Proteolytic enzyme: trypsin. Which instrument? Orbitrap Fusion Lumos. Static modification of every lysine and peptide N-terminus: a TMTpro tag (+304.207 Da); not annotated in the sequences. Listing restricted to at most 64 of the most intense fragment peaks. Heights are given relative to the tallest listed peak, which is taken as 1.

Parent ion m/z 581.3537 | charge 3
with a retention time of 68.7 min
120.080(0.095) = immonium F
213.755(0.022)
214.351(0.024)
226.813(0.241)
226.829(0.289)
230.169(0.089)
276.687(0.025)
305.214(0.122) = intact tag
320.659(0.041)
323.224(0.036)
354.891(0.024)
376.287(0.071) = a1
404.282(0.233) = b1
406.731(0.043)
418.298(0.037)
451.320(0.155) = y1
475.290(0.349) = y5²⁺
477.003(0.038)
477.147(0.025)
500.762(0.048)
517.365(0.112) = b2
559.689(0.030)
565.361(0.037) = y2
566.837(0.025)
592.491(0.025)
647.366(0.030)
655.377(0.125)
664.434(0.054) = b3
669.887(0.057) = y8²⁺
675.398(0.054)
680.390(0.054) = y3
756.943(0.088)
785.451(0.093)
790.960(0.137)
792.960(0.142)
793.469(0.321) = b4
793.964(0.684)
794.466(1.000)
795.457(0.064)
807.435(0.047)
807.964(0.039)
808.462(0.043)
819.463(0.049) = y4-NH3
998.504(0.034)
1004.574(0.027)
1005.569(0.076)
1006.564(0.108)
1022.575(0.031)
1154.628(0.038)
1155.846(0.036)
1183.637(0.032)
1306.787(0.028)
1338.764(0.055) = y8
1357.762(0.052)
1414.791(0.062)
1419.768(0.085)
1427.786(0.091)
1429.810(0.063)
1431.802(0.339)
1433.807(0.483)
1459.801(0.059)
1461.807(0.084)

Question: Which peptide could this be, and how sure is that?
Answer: VIFEIRDNK
Certainty: 0.99